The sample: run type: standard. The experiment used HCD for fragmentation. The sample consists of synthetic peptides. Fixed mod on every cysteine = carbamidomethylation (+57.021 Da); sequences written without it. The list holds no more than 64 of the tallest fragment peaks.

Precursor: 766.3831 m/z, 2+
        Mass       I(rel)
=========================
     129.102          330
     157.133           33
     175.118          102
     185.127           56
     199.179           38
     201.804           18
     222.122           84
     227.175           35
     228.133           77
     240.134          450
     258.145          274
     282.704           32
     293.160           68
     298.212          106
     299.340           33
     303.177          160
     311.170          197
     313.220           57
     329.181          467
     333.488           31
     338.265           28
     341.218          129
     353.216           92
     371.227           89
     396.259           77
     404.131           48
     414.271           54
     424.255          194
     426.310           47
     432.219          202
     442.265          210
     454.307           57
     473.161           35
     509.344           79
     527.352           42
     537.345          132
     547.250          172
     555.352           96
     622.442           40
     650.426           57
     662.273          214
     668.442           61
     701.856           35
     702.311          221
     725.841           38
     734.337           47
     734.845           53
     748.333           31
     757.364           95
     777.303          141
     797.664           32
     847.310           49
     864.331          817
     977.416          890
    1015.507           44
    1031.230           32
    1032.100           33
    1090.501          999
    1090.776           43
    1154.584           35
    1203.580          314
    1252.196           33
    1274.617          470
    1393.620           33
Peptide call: EKAILISDDDEQR
Probability correct: 0.99
Mods: none
Formula: C63H106N18O26
Calculated mass: 1530.7526 Da
Mass error: -0.6 ppm
Matched intensity: 77%
Cleavages seen: 12 of 12
Residues whose order the peaks leave open: none
Fragment ions:
| m/z | ion |
|---|---|
| 157.133 | internal-AI-CO |
| 175.118 | y1 |
| 185.127 | internal-AI |
| 199.179 | internal-IL-CO |
| 227.175 | internal-IL |
| 240.134 | b2-H2O |
| 258.145 | b2 |
| 298.212 | internal-AIL |
| 303.177 | y2 |
| 311.170 | b3-H2O |
| 329.181 | b3 |
| 414.271 | a4 |
| 424.255 | b4-H2O |
| 426.310 | internal-KAIL |
| 432.219 | y3 |
| 442.265 | b4 |
| 527.352 | a5 |
| 537.345 | b5-H2O |
| 547.250 | y4 |
| 555.352 | b5 |
| 650.426 | b6-H2O |
| 662.273 | y5 |
| 668.442 | b6 |
| 701.856 | y12++ |
| 777.303 | y6 |
| 847.310 | y7-NH3 |
| 864.331 | y7 |
| 977.416 | y8 |
| 1090.501 | y9 |
| 1203.580 | y10 |
| 1274.617 | y11 |